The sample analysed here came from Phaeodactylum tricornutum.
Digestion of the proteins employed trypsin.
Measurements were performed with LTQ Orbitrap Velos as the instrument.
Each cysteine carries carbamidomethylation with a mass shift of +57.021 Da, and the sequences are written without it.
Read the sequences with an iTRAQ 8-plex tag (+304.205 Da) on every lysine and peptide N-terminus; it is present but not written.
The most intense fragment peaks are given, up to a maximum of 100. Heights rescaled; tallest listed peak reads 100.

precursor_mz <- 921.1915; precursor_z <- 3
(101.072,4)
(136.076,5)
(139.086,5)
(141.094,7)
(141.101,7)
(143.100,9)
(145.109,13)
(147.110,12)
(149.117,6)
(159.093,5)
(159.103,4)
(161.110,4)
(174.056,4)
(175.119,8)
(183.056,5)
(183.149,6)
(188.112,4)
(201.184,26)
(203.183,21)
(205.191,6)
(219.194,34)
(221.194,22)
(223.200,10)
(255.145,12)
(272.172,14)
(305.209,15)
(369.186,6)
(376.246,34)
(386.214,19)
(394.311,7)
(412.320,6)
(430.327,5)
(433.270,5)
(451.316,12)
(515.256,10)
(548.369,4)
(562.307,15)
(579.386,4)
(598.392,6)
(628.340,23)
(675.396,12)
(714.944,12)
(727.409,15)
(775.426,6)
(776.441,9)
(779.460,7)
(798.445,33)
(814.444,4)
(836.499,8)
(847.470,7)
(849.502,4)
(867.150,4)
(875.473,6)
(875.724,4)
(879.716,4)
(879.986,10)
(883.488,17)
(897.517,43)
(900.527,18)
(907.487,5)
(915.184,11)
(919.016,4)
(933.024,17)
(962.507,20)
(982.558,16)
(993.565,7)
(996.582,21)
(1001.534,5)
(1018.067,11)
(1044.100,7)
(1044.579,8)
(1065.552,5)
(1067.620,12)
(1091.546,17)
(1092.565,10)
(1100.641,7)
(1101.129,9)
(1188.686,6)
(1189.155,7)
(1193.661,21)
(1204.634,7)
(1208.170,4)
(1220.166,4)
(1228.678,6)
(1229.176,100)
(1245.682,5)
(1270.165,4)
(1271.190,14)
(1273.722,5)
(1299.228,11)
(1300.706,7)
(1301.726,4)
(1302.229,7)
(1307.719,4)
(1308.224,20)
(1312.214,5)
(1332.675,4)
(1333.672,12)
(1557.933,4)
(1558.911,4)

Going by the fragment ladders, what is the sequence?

Precursor m/z 921.1915 at 3+ works out to 2760.553 Da neutral mass.

Take water plus a proton (19.018) as the start and read the y series from the C-terminus:
y1 175.119: +156.101 = R
y2 272.172: +97.053 = P
y3 386.214: +114.042 = N
y4 515.256: +129.042 = maybe E
y5 628.340: +113.084 = L/I
y6 727.409: +99.069 = V
y7 798.445: +71.036 = A
y8 897.517: +99.072 = V
y9 996.582: +99.065 = V
y11 1557.933: +561.351 = perhaps E + K(+304.21) (order unknown)
Mass difference, last y ion to MH+: 1203.63 = an unread stretch

b-ion ladder, read starting at the N-terminus, from a single proton (1.007):
b1 376.246: +375.239 = A with the terminal +304.21
b2 433.270: +57.024 = G
b3 562.307: +129.037 = E
b4 675.396: +113.089 = L/I
b5 776.441: +101.045 = T
b6 847.470: +71.029 = A
b7 962.507: +115.037 = D
b8 1091.546: +129.039 = E
b9 1204.634: +113.088 = L/I
b10 1333.672: +129.038 = E

The complement of y 996.582 lies 432.31 from b 1333.672: K(+304.21)

From these steps alone: AGELTADELEKVVAVL{129.042}NPR. L = Leu or Ile.

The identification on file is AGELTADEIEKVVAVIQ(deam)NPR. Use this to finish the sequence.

129.042: Q(deam), 129.043 by calculation
The whole peptide comes to 2760.548 Da, against 2760.553 measured.

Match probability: 99%
Fragment annotation:
897.517 y8
376.246 b1
798.445 y7
628.340 y5
1193.661 y19++
996.582 y9
962.507 b7
386.214 y3
900.527 y13++
883.488 b11++
933.024 b12++
1091.546 b8
982.558 b13++
562.307 b3
727.409 y6
272.172 y2
714.944 y10++
675.396 b4
1333.672 b10
255.145 y2-NH3
1067.620 b15++
1018.067 b14++
915.184 precursor-H2O+++
515.256 y4
776.441 b5
175.119 y1
779.460 y11++
1204.634 b9
1100.641 y17++
847.470 b6
1044.100 y16++
993.565 y15++
1188.686 b17++
369.186 y3-NH3
433.270 b2
1245.682 b18++
1557.933 y11